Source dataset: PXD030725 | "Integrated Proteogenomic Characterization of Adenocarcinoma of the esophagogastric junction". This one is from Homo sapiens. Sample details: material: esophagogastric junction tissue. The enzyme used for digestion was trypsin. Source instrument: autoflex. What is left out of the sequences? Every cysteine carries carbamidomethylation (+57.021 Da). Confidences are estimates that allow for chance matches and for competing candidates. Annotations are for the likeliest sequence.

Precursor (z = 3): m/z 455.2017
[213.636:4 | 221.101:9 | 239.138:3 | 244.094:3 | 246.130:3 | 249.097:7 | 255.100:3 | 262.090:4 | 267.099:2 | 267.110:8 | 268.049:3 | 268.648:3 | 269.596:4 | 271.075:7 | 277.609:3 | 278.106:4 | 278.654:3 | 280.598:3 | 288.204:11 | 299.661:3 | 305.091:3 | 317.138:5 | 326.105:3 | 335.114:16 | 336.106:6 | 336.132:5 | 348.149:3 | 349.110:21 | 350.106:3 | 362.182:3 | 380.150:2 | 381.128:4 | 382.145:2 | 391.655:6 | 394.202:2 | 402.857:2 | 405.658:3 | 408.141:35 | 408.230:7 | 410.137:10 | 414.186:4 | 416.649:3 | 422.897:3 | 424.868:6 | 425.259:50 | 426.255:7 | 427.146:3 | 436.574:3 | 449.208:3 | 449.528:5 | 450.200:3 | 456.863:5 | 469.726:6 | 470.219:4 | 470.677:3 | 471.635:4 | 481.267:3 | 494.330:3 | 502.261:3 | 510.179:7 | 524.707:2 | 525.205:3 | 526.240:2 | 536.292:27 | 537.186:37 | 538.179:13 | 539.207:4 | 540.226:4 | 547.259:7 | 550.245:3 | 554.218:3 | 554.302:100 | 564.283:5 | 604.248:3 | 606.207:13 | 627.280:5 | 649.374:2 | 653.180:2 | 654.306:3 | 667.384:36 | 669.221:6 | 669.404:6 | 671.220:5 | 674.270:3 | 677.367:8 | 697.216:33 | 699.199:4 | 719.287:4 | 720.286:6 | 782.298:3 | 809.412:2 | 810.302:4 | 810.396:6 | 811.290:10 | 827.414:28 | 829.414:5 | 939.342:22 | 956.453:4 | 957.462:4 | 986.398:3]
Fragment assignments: no assignments
Interpretation: unassigned
Observed mass: 1362.583 Da